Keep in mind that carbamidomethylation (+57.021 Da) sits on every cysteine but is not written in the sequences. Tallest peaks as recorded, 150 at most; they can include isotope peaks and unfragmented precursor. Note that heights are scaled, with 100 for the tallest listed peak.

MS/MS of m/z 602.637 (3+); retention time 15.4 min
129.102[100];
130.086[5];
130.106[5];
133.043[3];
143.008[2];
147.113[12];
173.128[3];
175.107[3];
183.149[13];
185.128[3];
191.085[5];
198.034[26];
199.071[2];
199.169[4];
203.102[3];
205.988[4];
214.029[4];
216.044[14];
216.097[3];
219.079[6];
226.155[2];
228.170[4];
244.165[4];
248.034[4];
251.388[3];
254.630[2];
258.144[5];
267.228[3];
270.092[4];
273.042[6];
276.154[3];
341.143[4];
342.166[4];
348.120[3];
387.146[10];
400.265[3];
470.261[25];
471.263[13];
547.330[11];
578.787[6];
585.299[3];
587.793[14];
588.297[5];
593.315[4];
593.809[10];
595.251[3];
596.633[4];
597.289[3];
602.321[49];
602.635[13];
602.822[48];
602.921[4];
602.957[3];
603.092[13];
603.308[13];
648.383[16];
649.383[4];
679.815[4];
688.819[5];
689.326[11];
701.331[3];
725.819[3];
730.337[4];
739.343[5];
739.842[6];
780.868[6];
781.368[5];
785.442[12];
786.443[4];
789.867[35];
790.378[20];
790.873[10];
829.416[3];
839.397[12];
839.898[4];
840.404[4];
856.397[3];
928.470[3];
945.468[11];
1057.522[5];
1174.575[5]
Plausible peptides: {"KVTTSDGTACHTFRPK": "confident, 99%"}
Elemental formula: C76H124N24O25S | Monoisotopic mass: 1804.8890 Da | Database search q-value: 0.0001 | Protein match: DUF1540 domain-containing protein (Maut_02966, A0A1D7XER5) | Measured neutral mass: 1804.889 Da | Order taken from the database: S5-D6, G7-A9
Peak annotations: 147.113 y(1) | 244.165 y(2) | 400.265 y(3) | 547.330 y(4) | 648.383 y(5) | 785.442 y(6) | 945.468 y(7) | 1174.575 y(10) | 587.793 y(10) 2+ | 688.819 y(12) 2+ | 739.343 y(13) 2+ | 789.867 y(14) 2+ | 839.397 y(15) 2+ | 228.170 b(2) | 129.102 y(1)-H2O | 130.086 y(1)-NH3 | 226.155 y(2)-H2O | 578.787 y(10)-H2O 2+ | 679.815 y(12)-H2O 2+ | 730.337 y(13)-H2O 2+ | 780.868 y(14)-H2O 2+ | 596.633 precursor-H2O 3+ | 602.635 precursor 3+ | 133.043 imm. C(cam) | 130.106 y(1)-H2O isotope | 588.297 y(10) 2+ isotope | 649.383 y(5) isotope | 739.842 y(13) 2+ isotope | 781.368 y(14)-H2O 2+ isotope | 786.443 y(6) isotope | 839.898 y(15) 2+ isotope | 840.404 y(15) 2+ 2nd isotope

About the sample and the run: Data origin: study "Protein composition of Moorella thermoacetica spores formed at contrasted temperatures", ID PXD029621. This one is from Moorella thermoacetica ATCC 39073. Sample conditions: strain: ATCC 39073; material: spores; treatment: sporulation at 55 °C; medium: meat liver agar; extract: total spore protein extract. Proteins were subjected to digestion with trypsin. Which instrument and fragmentation? Exactive Plus and HCD.